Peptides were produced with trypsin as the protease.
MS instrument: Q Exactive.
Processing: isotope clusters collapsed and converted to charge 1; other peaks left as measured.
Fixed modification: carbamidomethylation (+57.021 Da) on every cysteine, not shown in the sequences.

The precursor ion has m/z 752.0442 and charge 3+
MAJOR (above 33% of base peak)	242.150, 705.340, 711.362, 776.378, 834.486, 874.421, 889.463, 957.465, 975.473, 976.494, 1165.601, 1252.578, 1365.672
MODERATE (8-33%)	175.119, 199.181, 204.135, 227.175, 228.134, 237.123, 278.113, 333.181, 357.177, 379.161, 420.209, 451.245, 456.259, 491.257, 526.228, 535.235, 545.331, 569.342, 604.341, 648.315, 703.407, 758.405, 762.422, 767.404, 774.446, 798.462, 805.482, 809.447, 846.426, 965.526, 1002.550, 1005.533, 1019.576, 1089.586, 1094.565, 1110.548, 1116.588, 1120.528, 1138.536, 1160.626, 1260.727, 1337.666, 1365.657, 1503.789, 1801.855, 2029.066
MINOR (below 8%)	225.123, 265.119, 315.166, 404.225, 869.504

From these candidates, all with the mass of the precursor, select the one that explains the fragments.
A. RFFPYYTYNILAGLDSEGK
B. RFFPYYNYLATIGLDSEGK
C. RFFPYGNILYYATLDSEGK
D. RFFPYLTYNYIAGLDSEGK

Candidate A. For the b and y ions, the match counts are 17 for A, 9 for B, 7 for C and 11 for D.

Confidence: 0.99
Ions assigned: {"IL-CO internal": 199.18, "y2": 204.14, "IL internal": 227.18, "NI internal": 228.13, "YT-CO internal": 237.12, "LAG internal": 242.15, "YT internal": 265.12, "YN internal": 278.11, "y3-H2O": 315.17, "y3": 333.18, "AGLD internal": 357.18, "TYN internal": 379.16, "y4": 420.21, "b3": 451.25, "y5": 535.24, "y6": 648.32, "y7": 705.34, "b5": 711.36, "y8": 776.38, "a6": 846.43, "b6": 874.42, "y9": 889.46, "b7-H2O": 957.47, "b7": 975.47, "y10": 1002.55, "a8": 1110.55, "y11": 1116.59, "b8-H2O": 1120.53, "b8": 1138.54, "b9": 1252.58, "a10": 1337.67, "b10": 1365.66}